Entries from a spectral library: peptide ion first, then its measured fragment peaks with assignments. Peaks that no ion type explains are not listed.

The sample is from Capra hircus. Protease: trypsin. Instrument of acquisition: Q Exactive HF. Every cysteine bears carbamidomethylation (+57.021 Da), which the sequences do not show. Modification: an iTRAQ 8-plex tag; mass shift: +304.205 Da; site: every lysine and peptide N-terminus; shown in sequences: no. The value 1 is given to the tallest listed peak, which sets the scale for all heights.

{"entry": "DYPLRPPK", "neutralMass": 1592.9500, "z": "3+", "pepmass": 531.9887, "masses": [112.087,136.076,305.210,323.215,420.234,451.313,475.274,506.328,530.310,548.368,555.304,583.301,587.866,645.423,1028.599,1143.641], "heights": [0.250,0.184,0.169,0.203,1.000,0.398,0.104,0.108,0.163,0.337,0.183,0.428,0.364,0.278,0.102,0.089], "assignment": ["imm(R-NH3)","imm(Y)","tag ion","y3²⁺","b1","y1","b5²⁺","y6²⁺","YPLR internal","y2","a2","b2","y7²⁺","y3","b6-H2O","b7"]}
ID confidence: secure, 99%

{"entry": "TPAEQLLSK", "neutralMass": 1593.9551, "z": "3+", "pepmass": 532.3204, "masses": [101.071,102.055,298.141,406.257,451.314,538.346,546.352,574.348,651.432,703.385,764.521,831.448,944.531], "heights": [0.318,0.343,0.236,1.000,0.448,0.837,0.100,0.569,0.287,0.379,0.105,0.518,0.083], "assignment": ["imm(Q)","imm(E)","PAE internal","b1","y1","y2","a3","b3","y3","b4","y4","b5","b6"]}
ID confidence: secure, 99%